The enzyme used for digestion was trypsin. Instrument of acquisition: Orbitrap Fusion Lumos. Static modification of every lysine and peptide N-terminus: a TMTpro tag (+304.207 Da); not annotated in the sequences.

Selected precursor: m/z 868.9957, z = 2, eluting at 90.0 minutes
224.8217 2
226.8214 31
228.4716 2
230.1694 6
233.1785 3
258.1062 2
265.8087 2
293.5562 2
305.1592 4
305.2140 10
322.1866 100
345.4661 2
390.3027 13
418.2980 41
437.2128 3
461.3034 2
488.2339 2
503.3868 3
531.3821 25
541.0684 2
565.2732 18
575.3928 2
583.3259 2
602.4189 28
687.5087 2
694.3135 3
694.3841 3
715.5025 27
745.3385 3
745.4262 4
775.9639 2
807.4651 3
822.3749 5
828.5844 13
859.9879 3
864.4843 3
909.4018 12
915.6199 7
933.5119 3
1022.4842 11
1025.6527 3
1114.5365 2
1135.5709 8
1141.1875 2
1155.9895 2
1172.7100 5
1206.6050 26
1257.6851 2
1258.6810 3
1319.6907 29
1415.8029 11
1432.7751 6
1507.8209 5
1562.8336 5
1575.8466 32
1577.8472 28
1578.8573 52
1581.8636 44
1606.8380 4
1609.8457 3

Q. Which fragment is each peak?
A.
258.11  int(QE)
305.16  y2-NH3
305.21  whole tag
322.19  y2
390.30  a1
418.30  b1
437.21  y3
503.39  a2
531.38  b2
565.27  y5
602.42  b3
687.51  a4
694.31  y6
715.50  b4
822.37  y7
828.58  b5
859.99  prec-H2O(2+)
909.40  y8
915.62  b6
1022.48  y9
1135.57  y10
1172.71  b8
1206.61  y11
1319.69  y12
1415.80  b11

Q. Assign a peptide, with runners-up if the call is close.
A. LIALLSQEGADFR [very high, 99%]

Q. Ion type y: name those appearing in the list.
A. y2, y3, y5, y6, y7, y8, y9, y10, y11 and y12.

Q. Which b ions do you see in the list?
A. b1, b2, b3, b4, b5, b6, b8 and b11.

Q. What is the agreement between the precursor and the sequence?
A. m/z (calc) = 868.9969; error = -1.4 ppm.